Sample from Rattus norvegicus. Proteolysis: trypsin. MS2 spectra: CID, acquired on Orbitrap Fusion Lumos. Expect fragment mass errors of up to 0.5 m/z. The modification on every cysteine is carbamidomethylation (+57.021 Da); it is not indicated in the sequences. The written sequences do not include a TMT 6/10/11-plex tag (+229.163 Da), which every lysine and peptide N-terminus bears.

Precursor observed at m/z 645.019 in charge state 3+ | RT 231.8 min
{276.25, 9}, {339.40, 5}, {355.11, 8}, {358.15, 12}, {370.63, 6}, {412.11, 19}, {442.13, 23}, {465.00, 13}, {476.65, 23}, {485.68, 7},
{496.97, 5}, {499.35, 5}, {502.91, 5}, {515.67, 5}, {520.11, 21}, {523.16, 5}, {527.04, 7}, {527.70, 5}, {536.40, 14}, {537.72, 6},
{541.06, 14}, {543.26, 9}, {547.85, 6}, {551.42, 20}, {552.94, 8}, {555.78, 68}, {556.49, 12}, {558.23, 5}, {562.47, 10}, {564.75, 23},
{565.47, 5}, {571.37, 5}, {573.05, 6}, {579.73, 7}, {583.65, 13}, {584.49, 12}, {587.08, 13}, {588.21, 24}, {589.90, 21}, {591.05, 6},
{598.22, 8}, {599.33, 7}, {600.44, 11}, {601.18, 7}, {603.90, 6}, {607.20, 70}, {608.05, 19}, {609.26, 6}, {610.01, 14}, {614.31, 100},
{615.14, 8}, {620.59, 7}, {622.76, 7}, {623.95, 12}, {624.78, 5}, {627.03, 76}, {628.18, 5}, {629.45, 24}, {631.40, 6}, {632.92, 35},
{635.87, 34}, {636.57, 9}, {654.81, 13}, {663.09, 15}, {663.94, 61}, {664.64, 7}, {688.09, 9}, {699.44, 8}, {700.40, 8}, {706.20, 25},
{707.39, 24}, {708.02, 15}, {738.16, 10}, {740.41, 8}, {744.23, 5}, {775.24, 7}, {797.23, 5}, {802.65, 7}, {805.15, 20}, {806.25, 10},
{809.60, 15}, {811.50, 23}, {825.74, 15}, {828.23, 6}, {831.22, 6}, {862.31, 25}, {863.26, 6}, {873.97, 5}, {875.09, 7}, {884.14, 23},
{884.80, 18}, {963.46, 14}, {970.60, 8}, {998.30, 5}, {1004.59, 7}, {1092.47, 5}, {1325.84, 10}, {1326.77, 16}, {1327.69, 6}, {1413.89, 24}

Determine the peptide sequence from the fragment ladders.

The precursor ion at m/z 645.019 carries charge 3+, so its neutral mass is 1932.035 Da.

y series, read from the C-terminus, starting from water plus a proton (19.018):
y? 520.11: +501.09 = a gap of unknown composition
y? 607.20: +87.09 = S
y? 706.20: +99.00 = V
y? 805.15: +98.95 = V
y? 862.31: +57.16 = G
y? 963.46: +101.15 = T
y? 1092.47: +129.01 = E
Mass difference, last y ion to MH+: 840.57 = a gap of unknown composition

b series (read from the N-terminus; start 1.007, a proton):
b2 442.13: +441.12 = a gap, perhaps D + P, or L/I + V, after taking off the terminal +229.16
b3 499.35: +57.22 = G
b4 627.03: +127.68 = Q
b5 740.41: +113.38 = L/I
b7 970.60: +230.19 = a gap, perhaps D + D, or E + T, or M + V
b? 1326.77: +356.17 = a gap of unknown composition

The complement of y 1092.47 lies 101.17 from b 740.41: T

These singly charged ions give only part of the sequence: [gap 441.12]GQLTETGVVS[gap 501.09]. I and L are not distinguished.

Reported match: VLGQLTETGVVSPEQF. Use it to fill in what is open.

- [TMT6plex]-VL: calculated 441.315, observed 441.12
- PEQF: calculated 501.222, observed 501.09
Peptide mass: 1932.041 Da (calculated).

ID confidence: 0.99
Peaks accounted for: y4 = 520.11, y5 = 607.20, y6 = 706.20, y7 = 805.15, y8 = 862.31, y9 = 963.46, y10 = 1092.47, b2 = 442.13, b3 = 499.35, b4 = 627.03, b5 = 740.41, b7 = 970.60, b8^2 = 536.40, b9^2 = 564.75, b10^2 = 614.31, b11 = 1326.77, b11^2 = 663.94, b15^2 = 884.80, b9-18^2 = 555.78, b11-18^2 = 654.81, b14-18^2 = 811.50, y5 isotope = 608.05, b4 isotope = 628.18, y7 isotope = 806.25, y8 isotope = 863.26, b11 isotope = 1327.69